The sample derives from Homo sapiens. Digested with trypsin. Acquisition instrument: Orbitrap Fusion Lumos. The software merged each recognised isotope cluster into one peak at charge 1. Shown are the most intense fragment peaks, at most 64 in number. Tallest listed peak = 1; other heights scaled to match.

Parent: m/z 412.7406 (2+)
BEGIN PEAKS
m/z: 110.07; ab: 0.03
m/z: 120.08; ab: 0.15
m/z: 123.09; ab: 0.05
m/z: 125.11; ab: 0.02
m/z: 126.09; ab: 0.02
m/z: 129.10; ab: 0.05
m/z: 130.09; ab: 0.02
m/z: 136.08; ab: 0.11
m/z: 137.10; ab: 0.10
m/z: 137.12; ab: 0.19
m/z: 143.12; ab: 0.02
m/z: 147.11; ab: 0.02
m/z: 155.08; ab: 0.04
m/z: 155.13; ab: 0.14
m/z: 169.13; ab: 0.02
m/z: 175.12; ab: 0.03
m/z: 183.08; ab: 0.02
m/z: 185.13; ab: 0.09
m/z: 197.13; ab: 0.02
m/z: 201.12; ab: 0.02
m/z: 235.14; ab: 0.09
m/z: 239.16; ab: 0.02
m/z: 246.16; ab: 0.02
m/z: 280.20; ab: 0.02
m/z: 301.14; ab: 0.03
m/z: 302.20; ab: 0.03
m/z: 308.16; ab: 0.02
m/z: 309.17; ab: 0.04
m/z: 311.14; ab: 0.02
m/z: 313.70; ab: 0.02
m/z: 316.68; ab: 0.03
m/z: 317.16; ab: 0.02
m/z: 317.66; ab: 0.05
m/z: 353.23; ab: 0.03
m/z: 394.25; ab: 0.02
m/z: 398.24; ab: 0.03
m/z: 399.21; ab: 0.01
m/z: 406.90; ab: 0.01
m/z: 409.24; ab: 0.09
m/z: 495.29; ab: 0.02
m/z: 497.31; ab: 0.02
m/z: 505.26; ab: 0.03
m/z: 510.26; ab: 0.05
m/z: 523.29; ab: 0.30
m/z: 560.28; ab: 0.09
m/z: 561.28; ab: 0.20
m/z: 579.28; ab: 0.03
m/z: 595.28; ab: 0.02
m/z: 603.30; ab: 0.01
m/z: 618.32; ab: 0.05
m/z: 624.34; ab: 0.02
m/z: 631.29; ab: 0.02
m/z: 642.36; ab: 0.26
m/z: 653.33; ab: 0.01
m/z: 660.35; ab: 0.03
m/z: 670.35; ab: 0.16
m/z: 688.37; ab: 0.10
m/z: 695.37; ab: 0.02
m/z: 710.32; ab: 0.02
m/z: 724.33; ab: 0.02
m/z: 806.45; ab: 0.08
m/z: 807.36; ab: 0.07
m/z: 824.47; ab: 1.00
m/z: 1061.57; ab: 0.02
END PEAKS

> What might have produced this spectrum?
#1 R(+10)EIGGFK(+8) [probable, 90%]

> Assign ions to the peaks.
y1: 155.13
y2: 302.20
b3: 409.24
b5: 523.29
b6: 670.35
y1-H2O: 137.12
y4-NH3: 399.21
b6-NH3: 653.33
a5: 495.29
a6: 642.36
precursor: 824.47
immonium F: 120.08

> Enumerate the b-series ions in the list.
b3, b5 and b6.

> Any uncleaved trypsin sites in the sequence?
No site was missed.

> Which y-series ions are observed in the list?
y1 and y2.